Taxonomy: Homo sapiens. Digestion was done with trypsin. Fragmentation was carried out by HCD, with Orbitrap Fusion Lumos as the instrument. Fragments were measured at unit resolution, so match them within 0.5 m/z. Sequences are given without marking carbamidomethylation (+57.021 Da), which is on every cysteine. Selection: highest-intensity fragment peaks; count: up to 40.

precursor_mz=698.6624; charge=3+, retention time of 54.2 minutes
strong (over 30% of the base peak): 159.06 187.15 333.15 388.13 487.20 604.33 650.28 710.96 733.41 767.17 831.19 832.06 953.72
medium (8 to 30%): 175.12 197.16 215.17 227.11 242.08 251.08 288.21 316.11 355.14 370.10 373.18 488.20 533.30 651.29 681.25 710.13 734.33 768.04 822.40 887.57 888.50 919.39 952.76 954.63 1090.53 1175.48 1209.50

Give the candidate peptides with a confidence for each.
SYHVYPEQGNWEASIWK
ID confidence: high
Other candidates: n/a

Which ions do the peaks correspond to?
y2 (333.15) | y4 (533.30) | y5 (604.33) | y6 (733.41) | y7 (919.39) | y9 (1090.53) | b2 (251.08) | b3 (388.13) | b4 (487.20) | b5 (650.28) | b10 (1175.48) | b11 2+ (681.25) | y2-NH3 (316.11) | b3-H2O (370.10) | immonium W (159.06) | b4 iso1 (488.20) | b5 iso1 (651.29) | y6 iso1 (734.33)

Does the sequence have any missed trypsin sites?
Missed sites: 0.

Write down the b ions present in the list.
b2, b3, b4, b5, b10 and b11.

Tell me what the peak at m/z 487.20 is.
m/z 487.20 is assigned as b4, that is, the first 4 residues (SYHV), charge 1+.

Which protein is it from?
Dehydrogenase/reductase SDR family member 7C (DHRS7C, A6NNS2), residues 227 to 243.